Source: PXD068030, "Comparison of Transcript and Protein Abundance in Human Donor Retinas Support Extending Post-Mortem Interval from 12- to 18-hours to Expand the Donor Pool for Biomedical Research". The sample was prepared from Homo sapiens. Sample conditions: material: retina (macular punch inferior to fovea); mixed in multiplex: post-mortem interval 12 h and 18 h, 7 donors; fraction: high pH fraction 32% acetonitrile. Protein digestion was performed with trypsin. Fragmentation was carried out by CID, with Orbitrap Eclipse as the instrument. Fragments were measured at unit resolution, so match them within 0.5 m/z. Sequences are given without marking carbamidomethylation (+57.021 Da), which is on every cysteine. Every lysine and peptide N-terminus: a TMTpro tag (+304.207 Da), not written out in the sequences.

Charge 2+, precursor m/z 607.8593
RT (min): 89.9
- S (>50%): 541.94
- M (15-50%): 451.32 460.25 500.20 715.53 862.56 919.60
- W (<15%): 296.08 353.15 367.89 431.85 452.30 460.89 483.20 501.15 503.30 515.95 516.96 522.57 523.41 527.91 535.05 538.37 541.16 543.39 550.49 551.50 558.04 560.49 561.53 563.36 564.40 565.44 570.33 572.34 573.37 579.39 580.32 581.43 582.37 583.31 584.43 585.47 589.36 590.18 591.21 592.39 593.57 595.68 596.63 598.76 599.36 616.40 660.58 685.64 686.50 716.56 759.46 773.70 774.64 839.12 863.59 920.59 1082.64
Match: VVLVFGYN
Confidence: confident, 99%
Chemical formula: C53[13C]7H92N10[15N]2O14 | Monoisotopic mass: 1213.7032 Da | Backbone bonds with an ion: 6 of 7 | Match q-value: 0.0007 | Protein match: F-box only protein 22 (FBXO22, Q8NEZ5) | Location: 219-226 | Species: Homo sapiens
What each peak is: y2 = 296.08; y3 = 353.15; y4-NH3 = 483.20; y4 = 500.20; y4 isotope = 501.15; b2 = 503.30; parent-H2O^2 = 598.76; b3 = 616.40; b4 = 715.53; b4 isotope = 716.56; b5 = 862.56; b5 isotope = 863.59; b6 = 919.60; b6 isotope = 920.59; b7 = 1082.64